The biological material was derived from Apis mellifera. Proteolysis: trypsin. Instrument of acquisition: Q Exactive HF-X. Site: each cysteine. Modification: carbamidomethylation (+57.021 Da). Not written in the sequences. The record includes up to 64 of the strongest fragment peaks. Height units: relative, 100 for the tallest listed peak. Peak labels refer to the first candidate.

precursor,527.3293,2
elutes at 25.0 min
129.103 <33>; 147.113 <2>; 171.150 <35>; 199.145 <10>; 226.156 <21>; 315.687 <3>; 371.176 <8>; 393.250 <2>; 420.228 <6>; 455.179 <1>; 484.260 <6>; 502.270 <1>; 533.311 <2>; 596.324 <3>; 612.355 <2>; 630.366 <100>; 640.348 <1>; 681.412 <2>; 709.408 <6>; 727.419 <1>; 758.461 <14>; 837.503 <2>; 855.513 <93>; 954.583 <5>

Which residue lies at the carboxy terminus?
It is lysine (K).

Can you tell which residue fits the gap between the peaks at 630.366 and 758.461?
The gap comes to 128.095. The residue that fits is lysine (K), residue mass 128.095.

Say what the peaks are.
y1 +K 147.113
y3 +CI 420.228
y4 +L 533.311
y5 +P 630.366
y5++ 315.687
y6 +K 758.461
y7 +P 855.513
y8 +V 954.583
b2 +VV 199.145
y1-H2O 129.103
a2 171.150
int(PK) 226.156
int(PLC) 371.176
int(PLCI) 484.260
int(PKPLC) 596.324
int(PKPLCI) 709.408

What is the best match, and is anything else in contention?
VVPKPLCIK
Match confidence: firm, 99%